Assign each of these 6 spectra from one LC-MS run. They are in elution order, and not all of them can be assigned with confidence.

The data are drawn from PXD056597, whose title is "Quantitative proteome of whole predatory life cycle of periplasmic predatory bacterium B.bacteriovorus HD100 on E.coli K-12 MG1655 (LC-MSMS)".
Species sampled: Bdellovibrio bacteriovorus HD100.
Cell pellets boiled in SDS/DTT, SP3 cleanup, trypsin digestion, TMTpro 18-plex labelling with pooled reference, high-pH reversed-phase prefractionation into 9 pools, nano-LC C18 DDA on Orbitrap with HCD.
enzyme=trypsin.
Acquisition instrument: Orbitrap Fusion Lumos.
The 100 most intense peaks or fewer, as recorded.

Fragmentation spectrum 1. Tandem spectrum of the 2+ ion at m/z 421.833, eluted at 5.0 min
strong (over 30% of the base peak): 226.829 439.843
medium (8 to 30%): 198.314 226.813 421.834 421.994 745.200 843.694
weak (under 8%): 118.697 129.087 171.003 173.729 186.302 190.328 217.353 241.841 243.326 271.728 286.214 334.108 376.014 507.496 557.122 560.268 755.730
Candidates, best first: unidentified
Neutral mass: 841.651 Da

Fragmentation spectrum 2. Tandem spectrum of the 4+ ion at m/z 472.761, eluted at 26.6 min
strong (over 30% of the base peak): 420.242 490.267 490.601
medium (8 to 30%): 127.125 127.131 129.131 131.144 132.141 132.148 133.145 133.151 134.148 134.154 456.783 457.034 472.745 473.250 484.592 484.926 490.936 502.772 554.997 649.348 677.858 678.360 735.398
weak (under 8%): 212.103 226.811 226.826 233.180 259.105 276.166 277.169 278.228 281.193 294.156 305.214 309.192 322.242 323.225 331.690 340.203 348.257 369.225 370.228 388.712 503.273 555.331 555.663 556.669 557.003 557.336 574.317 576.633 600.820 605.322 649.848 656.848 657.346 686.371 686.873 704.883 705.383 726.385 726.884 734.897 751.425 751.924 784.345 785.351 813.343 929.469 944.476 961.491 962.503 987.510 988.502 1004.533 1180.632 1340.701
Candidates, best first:
1. [TMTpro]-DPGPGRPNNPGRPPR | strong
Modified residues: a TMTpro tag on the N-terminus
Intensity explained: 74%
Cleavages seen: 6 of 14
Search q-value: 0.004
Neutral mass: 1887.015 Da
Stretches of unproven order: P4-R6, P7-N9, P10-R12, P13-R15
Fragment annotation: 127.125 -> tag reporter, 127.131 -> tag reporter, 129.131 -> tag reporter, 131.144 -> tag reporter, 132.141 -> tag reporter, 132.148 -> tag reporter, 133.145 -> tag reporter, 133.151 -> tag reporter, 134.148 -> tag reporter, 134.154 -> tag reporter, 212.103 -> PN internal, 305.214 -> intact tag, 331.690 -> y6-NH3++, 340.203 -> y6++, 369.225 -> y3, 370.228 -> y3 isotope, 388.712 -> y7-NH3++, 420.242 -> b1, 490.267 -> y14+++, 490.601 -> y14+++ isotope, 490.936 -> y14+++ 2nd isotope, 502.772 -> y9++, 503.273 -> y9++ isotope, 574.317 -> b3, 600.820 -> y11-NH3++, 605.322 -> b9++, 649.348 -> y12-NH3++, 649.848 -> y12-NH3++ isotope, 677.858 -> y13-NH3++, 678.360 -> y13-NH3++ isotope, 686.371 -> y13++, 686.873 -> y13++ isotope, 726.385 -> y14-NH3++, 726.884 -> y14-NH3++ isotope, 734.897 -> y14++, 735.398 -> y14++ isotope, 987.510 -> y9-NH3, 1004.533 -> y9

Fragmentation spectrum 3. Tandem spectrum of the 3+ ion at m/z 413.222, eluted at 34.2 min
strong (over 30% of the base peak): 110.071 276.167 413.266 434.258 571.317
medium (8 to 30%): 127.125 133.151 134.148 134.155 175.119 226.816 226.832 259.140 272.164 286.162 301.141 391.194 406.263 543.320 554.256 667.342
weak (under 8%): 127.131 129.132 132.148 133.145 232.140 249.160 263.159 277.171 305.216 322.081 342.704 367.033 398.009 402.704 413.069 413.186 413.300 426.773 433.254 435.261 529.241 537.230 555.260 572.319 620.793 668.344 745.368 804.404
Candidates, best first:
1. [TMTpro]-EHLYDTR | strong
Modified residues: a TMTpro tag on the N-terminus
Intensity explained: 76%
Cleavages seen: 6 of 6
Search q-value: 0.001
Neutral mass: 1236.644 Da
Stretches of unproven order: none
Fragment annotation: 110.071 -> imm H, 127.125 -> tag reporter, 127.131 -> tag reporter, 129.132 -> tag reporter, 132.148 -> tag reporter, 133.145 -> tag reporter, 133.151 -> tag reporter, 134.148 -> tag reporter, 134.155 -> tag reporter, 175.119 -> y1, 259.140 -> y2-NH3, 276.167 -> y2, 277.171 -> y2 isotope, 286.162 -> b2++, 305.216 -> intact tag, 342.704 -> b3++, 391.194 -> y3, 402.704 -> y6++, 406.263 -> a1, 434.258 -> b1, 435.261 -> b1 isotope, 529.241 -> HLYD internal, 537.230 -> y4-NH3, 543.320 -> a2, 554.256 -> y4, 555.260 -> y4 isotope, 571.317 -> b2, 572.319 -> b2 isotope, 667.342 -> y5, 668.344 -> y5 isotope, 804.404 -> y6

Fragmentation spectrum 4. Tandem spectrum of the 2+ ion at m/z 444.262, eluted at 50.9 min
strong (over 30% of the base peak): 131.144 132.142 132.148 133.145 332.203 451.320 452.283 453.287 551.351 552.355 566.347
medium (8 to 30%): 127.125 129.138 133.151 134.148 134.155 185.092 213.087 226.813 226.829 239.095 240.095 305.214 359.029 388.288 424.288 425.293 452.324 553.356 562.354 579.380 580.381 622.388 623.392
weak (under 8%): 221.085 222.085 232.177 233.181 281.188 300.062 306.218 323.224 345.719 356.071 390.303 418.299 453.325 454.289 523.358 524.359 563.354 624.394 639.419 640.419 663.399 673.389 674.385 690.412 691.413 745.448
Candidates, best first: no confident match
Neutral mass: 886.509 Da

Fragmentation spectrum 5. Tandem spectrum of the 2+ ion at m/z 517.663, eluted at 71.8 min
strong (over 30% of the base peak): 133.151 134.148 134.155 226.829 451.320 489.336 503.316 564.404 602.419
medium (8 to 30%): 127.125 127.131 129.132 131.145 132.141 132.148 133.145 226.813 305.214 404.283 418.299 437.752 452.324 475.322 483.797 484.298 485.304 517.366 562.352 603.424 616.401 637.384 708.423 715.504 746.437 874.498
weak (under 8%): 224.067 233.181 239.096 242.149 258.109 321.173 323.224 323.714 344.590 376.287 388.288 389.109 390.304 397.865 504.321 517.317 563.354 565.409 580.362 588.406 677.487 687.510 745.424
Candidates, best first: unidentified
Neutral mass: 1033.311 Da

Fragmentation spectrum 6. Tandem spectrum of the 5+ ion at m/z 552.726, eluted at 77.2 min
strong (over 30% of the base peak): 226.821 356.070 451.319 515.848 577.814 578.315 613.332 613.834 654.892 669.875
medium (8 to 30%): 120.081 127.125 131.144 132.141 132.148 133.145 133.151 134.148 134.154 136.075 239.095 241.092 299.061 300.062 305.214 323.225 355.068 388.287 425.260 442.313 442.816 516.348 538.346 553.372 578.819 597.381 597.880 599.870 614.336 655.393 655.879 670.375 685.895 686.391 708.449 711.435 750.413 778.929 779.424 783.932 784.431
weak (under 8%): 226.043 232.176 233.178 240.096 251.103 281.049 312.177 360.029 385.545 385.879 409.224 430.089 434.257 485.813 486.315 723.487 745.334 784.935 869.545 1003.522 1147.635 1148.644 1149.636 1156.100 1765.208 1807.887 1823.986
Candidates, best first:
1. [TMTpro]-VGGHRLDDAIIDYFK[TMTpro]K[TMTpro] | very strong
Modified residues: a TMTpro tag on the N-terminus, a TMTpro tag on K15 and a TMTpro tag on K16
Intensity explained: 61%
Cleavages seen: 8 of 15
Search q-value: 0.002
Neutral mass: 2758.594 Da
Stretches of unproven order: V1-D8
Fragment annotation: 120.081 -> imm F, 127.125 -> tag reporter, 131.144 -> tag reporter, 132.141 -> tag reporter, 132.148 -> tag reporter, 133.145 -> tag reporter, 133.151 -> tag reporter, 134.148 -> tag reporter, 134.154 -> tag reporter, 136.075 -> imm Y, 305.214 -> intact tag, 385.545 -> b8+++, 385.879 -> b8+++ isotope, 409.224 -> b9+++, 442.313 -> y2++, 442.816 -> y2++ isotope, 451.319 -> y1, 515.848 -> y3++, 516.348 -> y3++ isotope, 577.814 -> b8++, 578.315 -> b8++ isotope, 578.819 -> b8++ 2nd isotope, 597.381 -> y4++, 597.880 -> y4++ isotope, 613.332 -> b9++, 613.834 -> b9++ isotope, 614.336 -> b9++ 2nd isotope, 654.892 -> y5++, 655.393 -> y5++ isotope, 669.875 -> b10++, 670.375 -> b10++ isotope, 711.435 -> y6++, 783.932 -> b12++, 784.431 -> b12++ isotope, 784.935 -> b12++ 2nd isotope